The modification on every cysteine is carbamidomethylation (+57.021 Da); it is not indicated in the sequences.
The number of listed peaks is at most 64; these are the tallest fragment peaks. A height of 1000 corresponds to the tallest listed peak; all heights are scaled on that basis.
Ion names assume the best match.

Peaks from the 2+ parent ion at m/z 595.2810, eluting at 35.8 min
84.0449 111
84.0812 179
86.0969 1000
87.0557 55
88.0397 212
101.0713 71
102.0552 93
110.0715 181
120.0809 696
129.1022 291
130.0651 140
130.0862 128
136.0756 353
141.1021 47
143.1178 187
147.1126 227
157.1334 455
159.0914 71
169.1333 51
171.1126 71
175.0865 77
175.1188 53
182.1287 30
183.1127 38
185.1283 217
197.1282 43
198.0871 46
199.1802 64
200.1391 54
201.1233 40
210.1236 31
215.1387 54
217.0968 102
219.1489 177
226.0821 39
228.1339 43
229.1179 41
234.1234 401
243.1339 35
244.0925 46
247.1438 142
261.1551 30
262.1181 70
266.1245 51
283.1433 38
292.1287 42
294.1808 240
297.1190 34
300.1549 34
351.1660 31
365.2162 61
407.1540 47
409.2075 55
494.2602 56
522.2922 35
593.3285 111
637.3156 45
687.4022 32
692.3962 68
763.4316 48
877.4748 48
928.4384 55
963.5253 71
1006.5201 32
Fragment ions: y1 +K = 147.11, y2 +F = 294.18, y3 +D = 409.21, y4 +I = 522.29, y5 +D = 637.32, y7 +YQ = 928.44, b2 +NF = 262.12, y1-H2O = 129.10, y1-NH3 = 130.09, a1 = 87.06, a2 = 234.12, DI-CO internal = 201.12, DI internal = 229.12, QD internal = 244.09, YQ internal = 292.13, YQD internal = 407.15, imm. Q-NH3 = 84.04, imm. K-NH3 = 84.08, imm. L/I = 86.10, imm. D = 88.04, imm. Q = 101.07, imm. F = 120.08, imm. Y = 136.08
Possible identities:
#1 NFYQDIDFK	firm
Modifications: none
Molecular formula: C56H76N12O17
Intensity explained: 57%
Neutral mass: 1188.547 Da
Likely co-fragmented peptide: ALENAVVEAFK (2+, m/z 595.82): b2 = 185.13, y3 = 365.22, y4 = 494.26, y5 = 593.33, y6 = 692.40, y7 = 763.43, y8 = 877.47, y9 = 1006.52

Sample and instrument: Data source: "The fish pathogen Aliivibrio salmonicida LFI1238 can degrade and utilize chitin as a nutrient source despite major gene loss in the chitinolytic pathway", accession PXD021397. The sample derives from Aliivibrio salmonicida LFI1238. The sample: strain: LFI1238; medium: minimal medium with 1% beta-chitin as sole carbon source; time: mid-exponential phase. Proteins were digested with trypsin. Spectra were acquired by HCD fragmentation; the instrument was Q Exactive.